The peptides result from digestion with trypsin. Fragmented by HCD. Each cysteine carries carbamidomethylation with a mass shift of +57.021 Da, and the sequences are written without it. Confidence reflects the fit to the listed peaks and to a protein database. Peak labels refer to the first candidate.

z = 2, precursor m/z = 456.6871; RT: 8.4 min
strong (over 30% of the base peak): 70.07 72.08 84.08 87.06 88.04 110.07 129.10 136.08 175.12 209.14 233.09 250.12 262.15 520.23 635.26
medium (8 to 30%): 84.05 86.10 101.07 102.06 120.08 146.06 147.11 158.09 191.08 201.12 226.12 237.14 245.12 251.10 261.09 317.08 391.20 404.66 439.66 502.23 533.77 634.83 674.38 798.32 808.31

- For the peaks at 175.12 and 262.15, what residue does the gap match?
  Difference 87.03, in line with serine (S) (residue mass 87.03).

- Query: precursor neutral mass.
  Take the m/z, subtract 1.00728, multiply what remains by 2, and you get 911.360 Da.

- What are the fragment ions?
  y1 = 175.12; y2 = 262.15; y3 = 391.20; y4 = 520.23; y5 = 635.26; y6 = 798.32; y1-NH3 = 158.09; y2-NH3 = 245.12; y4-H2O = 502.23; b2-NH3 = 261.09; a1 = 87.06; a2 = 250.12; immonium E-H2O = 84.05; immonium D = 88.04; immonium E = 102.06; immonium Y = 136.08

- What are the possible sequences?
  NYDEESR
Estimated confidence: highly likely, 90%
Other candidates: none close